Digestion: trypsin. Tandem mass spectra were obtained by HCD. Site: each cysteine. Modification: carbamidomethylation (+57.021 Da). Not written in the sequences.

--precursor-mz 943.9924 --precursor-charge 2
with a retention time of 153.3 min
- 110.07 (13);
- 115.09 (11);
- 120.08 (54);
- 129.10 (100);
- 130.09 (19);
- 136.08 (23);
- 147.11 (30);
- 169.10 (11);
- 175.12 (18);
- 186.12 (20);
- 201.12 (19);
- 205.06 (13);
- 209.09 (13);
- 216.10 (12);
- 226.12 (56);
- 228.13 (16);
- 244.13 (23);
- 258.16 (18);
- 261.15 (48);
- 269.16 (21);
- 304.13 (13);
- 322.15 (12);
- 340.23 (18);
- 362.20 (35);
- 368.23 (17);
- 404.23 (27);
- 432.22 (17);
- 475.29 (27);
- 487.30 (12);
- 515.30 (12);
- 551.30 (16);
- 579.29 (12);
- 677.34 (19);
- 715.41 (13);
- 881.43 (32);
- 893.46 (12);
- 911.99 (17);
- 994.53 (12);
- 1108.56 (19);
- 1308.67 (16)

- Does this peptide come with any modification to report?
  Yes, as follows: oxidation on M3.

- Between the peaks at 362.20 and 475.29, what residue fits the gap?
  For a gap of 113.09, the match is leucine or isoleucine (L/I), with residue mass 113.08.

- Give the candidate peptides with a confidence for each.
  - KGM(+15.99)VFSINLGFSDLTNK	0.99

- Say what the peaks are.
  y1	147.11
y2	261.15
y3	362.20
y4	475.29
y6	677.34
y8	881.43
y9	994.53
y10	1108.56
y12	1308.67
b2	186.12
b4	432.22
b5	579.29
b8	893.46
y1-H2O	129.10
y1-NH3	130.09
y2-NH3	244.13
b2-NH3	169.10
b3-CH4SO	269.16
b4-CH4SO	368.23
b5-CH4SO	515.30
b7-CH4SO	715.41
a4	404.23
a5	551.30
precursor-CH4SO++	911.99
int(SI)	201.12
int(GM(+15.99))	205.06
int(TN)	216.10
int(IN)	228.13
int(GM(+15.99)V)	304.13
imm(F)	120.08

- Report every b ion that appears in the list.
  b2, b4, b5 and b8.

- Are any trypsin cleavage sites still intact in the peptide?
  The number of missed sites is 1: after K1.

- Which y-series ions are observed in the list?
  y1, y2, y3, y4, y6, y8, y9, y10 and y12.